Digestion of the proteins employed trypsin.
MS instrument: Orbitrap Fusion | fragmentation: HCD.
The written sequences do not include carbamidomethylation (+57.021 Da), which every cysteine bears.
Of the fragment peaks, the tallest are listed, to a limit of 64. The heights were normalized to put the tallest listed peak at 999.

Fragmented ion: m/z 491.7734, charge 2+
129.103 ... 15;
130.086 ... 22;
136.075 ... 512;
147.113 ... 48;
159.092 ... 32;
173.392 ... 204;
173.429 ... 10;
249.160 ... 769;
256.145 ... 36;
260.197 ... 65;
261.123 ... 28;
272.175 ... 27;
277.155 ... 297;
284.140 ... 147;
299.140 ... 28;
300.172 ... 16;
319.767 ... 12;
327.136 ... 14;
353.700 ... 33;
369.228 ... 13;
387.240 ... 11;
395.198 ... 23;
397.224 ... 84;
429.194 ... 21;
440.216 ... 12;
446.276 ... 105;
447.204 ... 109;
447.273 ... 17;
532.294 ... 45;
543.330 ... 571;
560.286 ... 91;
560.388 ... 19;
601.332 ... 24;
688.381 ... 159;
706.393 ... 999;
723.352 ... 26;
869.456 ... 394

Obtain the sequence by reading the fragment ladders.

Precursor at m/z 491.7734 and 2+, hence neutral mass 981.532 Da.

y series, reading in from the C-terminus, initial value water plus a proton (19.018):
y1 147.113: +128.095 = K
y2 260.197: +113.084 = L/I
y3 446.276: +186.079 = W
y4 543.330: +97.054 = P
y5 706.393: +163.063 = Y
y6 869.456: +163.063 = Y
Taking the last y ion from MH+ leaves 113.08 = L/I

With a proton (1.007) as the starting point, the b ladder from the N-terminus reads:
b2 277.155: +276.148 = a gap consistent with L/I + Y
b3 440.216: +163.061 = Y
b5 723.352: +283.136 = a gap consistent with P + W
MH+ minus water minus the last b ion: 241.18 = a gap consistent with K + L/I

Matched to LYYPWIK, 981.532 Da calc. The masses do not tell L from I, so that choice is not read from the ladders.

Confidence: 0.99
Annotation:
mz,ion
147.113,y(1)
260.197,y(2)
446.276,y(3)
543.330,y(4)
706.393,y(5)
353.700,y(5)²⁺
869.456,y(6)
277.155,b(2)
440.216,b(3)
723.352,b(5)
129.103,y(1)-H2O
130.086,y(1)-NH3
249.160,a(2)
256.145,internal PW-CO
261.123,internal YP
272.175,internal WI-CO
284.140,internal PW
299.140,internal YY-CO
300.172,internal WI
327.136,internal YY
397.224,internal PWI
447.204,internal YPW
560.286,internal YPWI
136.075,immonium Y
159.092,immonium W